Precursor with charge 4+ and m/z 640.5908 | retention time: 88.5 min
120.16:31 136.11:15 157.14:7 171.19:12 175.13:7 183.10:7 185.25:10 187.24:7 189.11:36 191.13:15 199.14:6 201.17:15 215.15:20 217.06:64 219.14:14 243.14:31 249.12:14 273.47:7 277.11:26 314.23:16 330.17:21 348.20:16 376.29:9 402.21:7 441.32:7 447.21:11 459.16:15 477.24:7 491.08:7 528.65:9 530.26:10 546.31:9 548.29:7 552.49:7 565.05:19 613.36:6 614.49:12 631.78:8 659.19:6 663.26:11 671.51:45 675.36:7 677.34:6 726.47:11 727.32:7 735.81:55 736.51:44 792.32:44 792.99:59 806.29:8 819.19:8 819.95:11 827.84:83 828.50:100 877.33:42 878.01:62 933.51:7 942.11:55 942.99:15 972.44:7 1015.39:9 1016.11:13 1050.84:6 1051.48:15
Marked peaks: 120.16 -> Imm-F | 157.14 -> y1-18 | 175.13 -> y1 | 189.11 -> a2 | 199.14 -> b2-18 | 217.06 -> b2 | 330.17 -> b3 | 441.32 -> b4-18 | 447.21 -> y3 | 459.16 -> b4 | 491.08 -> y12^3+ | 530.26 -> b5 | 546.31 -> y4 | 552.49 -> y14^3+ | 565.05 -> y9^2+ | 614.49 -> y10^2+ | 659.19 -> b6-18 | 671.51 -> y11^2+ | 675.36 -> y5 | 677.34 -> b6 | 735.81 -> y12^2+ | 792.32 -> y13^2+ | 806.29 -> b7 | 827.84 -> y14^2+ | 877.33 -> y15^2+ | 942.11 -> y16^2+ | 972.44 -> y8 | 1015.39 -> y17^2+ | 1051.48 -> y18^2+
Proposed peptides:
* SELEAFEVALENVRPTVEVK[Carbamidomethyl]SR	70%

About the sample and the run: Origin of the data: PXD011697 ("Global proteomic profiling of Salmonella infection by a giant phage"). Sampled organism(s): Salmonella phage SPN3US. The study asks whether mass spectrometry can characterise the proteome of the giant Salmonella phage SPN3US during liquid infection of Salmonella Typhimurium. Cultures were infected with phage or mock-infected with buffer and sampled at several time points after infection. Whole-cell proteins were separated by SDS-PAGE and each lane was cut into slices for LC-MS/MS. The digest was prepared with trypsin. The measurements were made on Orbitrap Fusion Lumos. Fragment m/z values are accurate only to about 0.5.